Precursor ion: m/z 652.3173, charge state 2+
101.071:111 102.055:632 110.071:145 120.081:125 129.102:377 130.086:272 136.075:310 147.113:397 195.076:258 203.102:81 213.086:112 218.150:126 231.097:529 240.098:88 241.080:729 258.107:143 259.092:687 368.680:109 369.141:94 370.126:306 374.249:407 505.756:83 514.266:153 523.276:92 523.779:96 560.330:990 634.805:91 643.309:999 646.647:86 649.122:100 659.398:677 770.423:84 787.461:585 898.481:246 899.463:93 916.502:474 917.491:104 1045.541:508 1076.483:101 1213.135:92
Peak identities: {"147.11": "y1", "218.15": "y2", "374.25": "y3", "560.33": "y4", "659.40": "y5", "787.46": "y6", "916.50": "y7", "1045.54": "y8", "523.28": "y8^2", "259.09": "b2", "129.10": "y1-18", "130.09": "y1-17", "770.42": "y6-17", "898.48": "y7-18", "514.27": "y8-18^2", "241.08": "b2-18", "370.13": "b3-18", "102.06": "a1", "231.10": "a2", "643.31": "prec-18^2", "240.10": "int. EQ-18", "258.11": "int. EQ", "101.07": "Imm-Q", "523.78": "y8^2+i"}
Ranked matches: {"EEEEQVWRAK": 0.99}
Modified residues: none | Error: -0.3 ppm | Backbone bonds with an ion: 8 of 9 | From protein: Ribosome-binding protein 1 (RRBP1, Q9P2E9) | Residues whose order the peaks leave open: none

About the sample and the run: Biological source: Homo sapiens. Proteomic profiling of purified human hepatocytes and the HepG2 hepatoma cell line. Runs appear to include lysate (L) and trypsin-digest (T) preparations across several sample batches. Recorded for this sample: method: Q Exactive, LC-MS/MS. Fragmentation | HCD.